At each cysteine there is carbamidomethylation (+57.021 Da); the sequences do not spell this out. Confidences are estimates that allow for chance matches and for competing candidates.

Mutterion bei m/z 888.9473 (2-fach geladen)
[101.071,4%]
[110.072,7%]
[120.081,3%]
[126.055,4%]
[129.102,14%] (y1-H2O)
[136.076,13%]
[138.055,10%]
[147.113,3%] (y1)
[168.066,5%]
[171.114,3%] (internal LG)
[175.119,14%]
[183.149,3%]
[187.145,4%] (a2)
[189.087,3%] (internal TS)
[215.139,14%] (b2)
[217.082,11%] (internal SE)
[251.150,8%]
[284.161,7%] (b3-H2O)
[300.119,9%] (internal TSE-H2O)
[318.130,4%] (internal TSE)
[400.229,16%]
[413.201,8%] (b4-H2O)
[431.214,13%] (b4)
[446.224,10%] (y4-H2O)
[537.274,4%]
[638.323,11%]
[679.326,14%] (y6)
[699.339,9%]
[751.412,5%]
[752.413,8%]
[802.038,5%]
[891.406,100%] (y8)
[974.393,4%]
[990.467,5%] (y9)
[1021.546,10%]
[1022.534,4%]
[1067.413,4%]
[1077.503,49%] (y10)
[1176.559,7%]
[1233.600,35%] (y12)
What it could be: {"ITSELGVSVPDTNSTEK": "99%"}
Mods: none
Explained intensity: 66%
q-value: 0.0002
Protein: MATH domain-containing protein (Tb06.3A7.1260, Q585A4)
Location: 368-384

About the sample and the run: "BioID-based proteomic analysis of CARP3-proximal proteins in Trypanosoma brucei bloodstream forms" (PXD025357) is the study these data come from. Taxon: Trypanosoma brucei. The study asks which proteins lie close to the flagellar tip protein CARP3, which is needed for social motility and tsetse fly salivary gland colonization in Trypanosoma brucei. Experimental condition: material: cells; time: bloodstream form. Proteolysis: trypsin. The instrument in this experiment was Q Exactive. The peak lists were processed by MaxQuant, which moves fragments of known charge to their 1+ m/z.